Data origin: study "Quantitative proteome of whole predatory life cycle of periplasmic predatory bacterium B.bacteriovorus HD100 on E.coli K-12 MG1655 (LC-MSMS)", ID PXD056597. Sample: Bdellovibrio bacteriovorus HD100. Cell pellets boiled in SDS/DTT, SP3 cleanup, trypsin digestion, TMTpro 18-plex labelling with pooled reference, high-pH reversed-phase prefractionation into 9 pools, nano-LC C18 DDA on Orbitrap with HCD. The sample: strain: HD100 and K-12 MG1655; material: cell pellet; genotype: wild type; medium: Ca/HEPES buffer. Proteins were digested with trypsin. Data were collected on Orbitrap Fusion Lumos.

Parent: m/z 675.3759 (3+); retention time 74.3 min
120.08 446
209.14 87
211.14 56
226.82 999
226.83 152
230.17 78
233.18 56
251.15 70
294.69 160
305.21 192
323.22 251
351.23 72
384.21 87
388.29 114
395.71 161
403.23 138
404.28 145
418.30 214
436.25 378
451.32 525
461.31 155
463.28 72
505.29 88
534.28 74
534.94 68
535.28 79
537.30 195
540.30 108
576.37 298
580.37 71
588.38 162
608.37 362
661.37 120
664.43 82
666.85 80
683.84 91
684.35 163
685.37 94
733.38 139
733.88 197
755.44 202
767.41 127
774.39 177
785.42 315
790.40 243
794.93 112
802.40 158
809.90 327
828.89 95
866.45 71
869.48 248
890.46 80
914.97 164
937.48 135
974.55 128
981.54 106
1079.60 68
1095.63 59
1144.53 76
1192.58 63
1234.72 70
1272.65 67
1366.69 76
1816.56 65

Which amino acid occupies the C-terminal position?
K, lysine.

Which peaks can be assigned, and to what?
mz,ion
451.32,y1
588.38,y2
294.69,y2^2+
351.23,y3^2+
974.55,y6
1234.72,y8
794.93,y11^2+
436.25,b1
661.37,b3
790.40,b4
937.48,b5
120.08,Imm-F
305.21,whole tag

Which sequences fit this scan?
(+304.21)-MPQEFLSGELHK(+304.21) (confident)

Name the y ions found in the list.
y1, y2, y3, y6, y8 and y11.